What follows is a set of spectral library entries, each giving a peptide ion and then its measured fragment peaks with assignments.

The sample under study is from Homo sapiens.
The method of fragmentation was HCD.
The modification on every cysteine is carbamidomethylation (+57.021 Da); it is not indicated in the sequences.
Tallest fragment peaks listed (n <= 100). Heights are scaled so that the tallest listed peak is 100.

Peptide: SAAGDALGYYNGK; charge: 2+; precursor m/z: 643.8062
  115.087 <2> internal AA-CO
  129.066 <8> internal AG
  129.103 <8> y1-H2O
  130.087 <3> y1-NH3
  131.082 <60> a2
  136.076 <18> Y immonium
  143.082 <5> internal AA
  147.113 <4> y1
  155.082 <2>
  157.098 <3>
  157.134 <4> internal AL-CO
  159.077 <69> b2
  167.082 <2>
  171.077 <2>
  172.108 <3>
  185.093 <15>
  185.129 <5> internal AL
  186.123 <4> y2-H2O
  187.072 <3> internal DA
  193.098 <3> internal GY-CO
  195.077 <8>
  198.088 <5>
  204.135 <20> y2
  212.104 <9> b3-H2O
  216.099 <3>
  221.093 <3> internal GY
  230.114 <15> b3
  244.093 <39> internal AGD
  254.151 <2>
  256.130 <7>
  269.125 <5> b4-H2O
  270.109 <7>
  273.157 <2>
  278.114 <7> internal YN
  283.141 <9>
  285.120 <3>
  287.136 <11> b4
  297.120 <2>
  299.140 <4> internal YY-CO
  301.151 <21> y3-NH3
  311.136 <3>
  311.172 <5>
  312.156 <5>
  313.115 <9>
  313.154 <2>
  315.131 <19> internal AAGD
  318.178 <36> y3
  327.133 <3> internal YY
  334.178 <3> internal LGY
  335.136 <3> internal YNG
  339.132 <6>
  339.168 <2>
  341.145 <3>
  355.199 <2>
  356.158 <6>
  357.181 <3>
  366.142 <4>
  367.125 <5>
  377.220 <2>
  382.211 <6>
  383.193 <7>
  384.153 <30> b5-H2O
  386.166 <2>
  400.221 <6>
  402.163 <6> b5
  410.168 <2>
  428.213 <2>
  437.178 <3>
  441.176 <2> internal YYN
  446.205 <7>
  452.218 <2>
  453.178 <2>
  455.190 <14> b6-H2O
  463.230 <3> y4-H2O
  464.216 <17> y4-NH3
  469.245 <2>
  470.225 <4>
  473.200 <4> b6
  481.242 <38> y4
  497.239 <3> internal LGYY
  498.193 <3>
  510.199 <2>
  540.279 <2>
  541.268 <2>
  555.221 <3>
  568.275 <5> b7-H2O
  627.281 <4> y5-NH3
  666.293 <3>
  683.316 <6>
  684.303 <13> y6-NH3
  701.327 <100> y6
  796.400 <2>
  797.390 <5> y7-NH3
  814.412 <34> y7
  868.426 <3> y8-NH3
  885.449 <21> y8
  1000.475 <7> y9
  1040.478 <3> y10-NH3
  1057.498 <17> y10
  1128.535 <10> y11
Est. probability: 0.99

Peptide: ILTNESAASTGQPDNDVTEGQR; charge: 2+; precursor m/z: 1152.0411
  132.862 <4>
  175.119 <12> y1
  198.253 <2>
  199.181 <11> a2
  206.432 <3>
  215.139 <3> internal LT
  216.098 <12> internal TN
  227.175 <13> b2
  244.092 <9> internal NE
  246.197 <2>
  252.109 <4>
  310.213 <4> b3-H2O
  311.173 <4> internal LTN-H2O
  313.116 <6> internal NES-H2O
  320.164 <3>
  323.147 <5>
  328.224 <3> b3
  329.183 <4> internal LTN
  331.126 <2> internal NES
  341.146 <2> internal QPD
  345.141 <16> internal TNE
  360.199 <27> y3
  360.234 <2>
  384.153 <6>
  391.447 <2>
  400.184 <4>
  414.165 <4>
  430.231 <3>
  432.174 <5> internal TNES
  440.217 <4>
  442.158 <5> internal PDND
  458.226 <7> internal LTNE
  473.201 <4>
  485.201 <5>
  489.244 <6> y4
  504.546 <3>
  526.290 <4>
  527.249 <2>
  554.064 <2>
  557.222 <4>
  571.312 <7> b5
  574.249 <6>
  574.806 <2>
  581.257 <4>
  590.290 <21> y5
  598.286 <5>
  616.298 <7>
  628.345 <3>
  640.337 <4> b6-H2O
  656.793 <2>
  669.324 <5>
  670.306 <3>
  670.718 <2>
  687.337 <4>
  689.358 <26> y6
  694.344 <3>
  726.305 <2>
  727.408 <10>
  728.420 <5>
  744.878 <2>
  783.398 <4>
  800.421 <3> b8
  804.388 <9> y7
  836.379 <2>
  870.430 <3>
  885.712 <3>
  901.403 <4> y8-NH3
  918.427 <33> y8
  987.755 <2>
  990.849 <2>
  1033.464 <6> y9
  1086.582 <2>
  1109.610 <4>
  1113.498 <5>
  1130.402 <4>
  1130.507 <100> y10
  1240.565 <2> y11-H2O
  1241.556 <4>
  1242.566 <4>
  1258.591 <4>
  1259.592 <5>
  1315.587 <35> y12
  1320.284 <2>
  1357.011 <2>
  1399.629 <2>
  1416.634 <29> y13
  1467.670 <4>
  1487.893 <3>
  1503.667 <51> y14
  1505.698 <4>
  1556.703 <2> y15-H2O
  1557.708 <5>
  1574.703 <31> y15
  1578.958 <2>
  1645.739 <14> y16
  1732.772 <21> y17
  1814.335 <3>
  1881.907 <4>
  1932.619 <2>
  1960.118 <3>
Est. probability: 0.99

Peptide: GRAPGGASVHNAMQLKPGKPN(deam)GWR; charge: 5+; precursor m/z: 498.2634
  110.072 <22> H immonium
  111.045 <2>
  116.071 <2>
  129.055 <2>
  129.103 <70>
  155.082 <4> internal PG
  158.093 <7> y1-NH3
  175.119 <17> y1
  186.088 <4> internal NA
  186.124 <14> internal GK
  197.104 <3> b2-NH3
  208.064 <3>
  210.080 <3>
  213.088 <3> internal PN(deam)
  214.130 <4> b2
  216.113 <3> internal GW-CO
  242.150 <2> internal QL
  242.187 <5> internal LK
  244.109 <4> internal GW
  248.635 <2> b6(2+)
  252.109 <9> internal HN
  257.174 <2> a3
  260.107 <4> internal MQ
  283.146 <2>
  283.177 <26> internal KPG
  285.167 <5> b3
  315.654 <19> y5(2+)
  317.128 <3> internal NAM
  323.147 <4> internal HNA
  327.671 <3> b8(2+)
  331.143 <3> internal AMQ
  341.624 <4>
  361.203 <2> y2
  379.701 <2> y6(2+)
  383.184 <6>
  401.194 <3> y3-NH3
  411.271 <3> internal KPGK
  418.221 <100> y3
  419.686 <3>
  431.738 <5>
  434.478 <4>
  439.244 <2> b5
  440.236 <4>
  445.734 <11> b10(2+)
  449.702 <6>
  451.666 <3>
  454.185 <4> internal HNAM
  456.248 <2>
  456.740 <32> y8(2+)
  477.246 <4>
  493.752 <3> b11-H2O(2+)
  495.259 <16> internal PGKPN(deam)
  502.756 <29> b11(2+)
  516.226 <4> y4-NH3
  518.271 <4>
  518.524 <3>
  520.791 <5> y9(2+)
  524.278 <6>
  529.266 <4> b12-H2O(2+)
  533.248 <25> y4
  538.275 <55> b12(2+)
  553.309 <5>
  557.281 <3>
  558.273 <3>
  565.795 <3>
  567.302 <10> b7
  577.324 <3> y10(2+)
  578.969 <8> y15(3+)
  582.246 <4>
  582.320 <3>
  589.799 <3>
  603.794 <15> b13(2+)
  612.299 <12>
  612.812 <5>
  613.287 <5>
  619.996 <3> b19(3+)
  620.336 <4> b19(3+) M+1
  623.351 <2>
  626.339 <5> a8
  629.317 <4>
  630.302 <44> y5
  636.322 <12> b8-H2O
  654.334 <19> b8
  658.821 <2> b14-H2O(2+)
  659.329 <3>
  659.825 <4>
  667.824 <17> b14(2+)
  695.329 <5>
  706.874 <3> y12(2+)
  707.385 <3>
  715.852 <3> b15-NH3(2+)
  724.365 <5> b15(2+)
  725.407 <20> a9
  742.405 <2> y13(2+)
  753.402 <20> b9
  799.425 <4> y14(2+)
  815.425 <6> y7
  890.458 <4> b10
  894.471 <3>
  912.471 <21> y8
Est. probability: 0.99

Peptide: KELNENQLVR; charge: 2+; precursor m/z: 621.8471
  122.539 <3>
  129.066 <3>
  129.103 <86>
  130.861 <3>
  137.651 <3>
  138.663 <3>
  159.619 <3>
  170.439 <3>
  175.120 <40> y1
  195.114 <4>
  197.130 <4>
  205.097 <6>
  222.125 <8>
  223.106 <4>
  240.136 <33> b2-H2O
  241.120 <8> b2-NH3
  254.888 <4>
  258.147 <9> b2
  262.152 <4>
  274.189 <9> y2
  388.373 <5>
  399.001 <4>
  420.626 <5>
  468.250 <6> b4-NH3
  506.698 <6>
  515.331 <8> y4
  629.384 <41> y5
  630.373 <7>
  655.609 <6>
  758.418 <29> y6
  759.431 <8>
  872.457 <46> y7
  969.497 <7> b8
  985.548 <100> y8
  1096.578 <20> y9-H2O
  1114.586 <67> y9
Est. probability: 0.99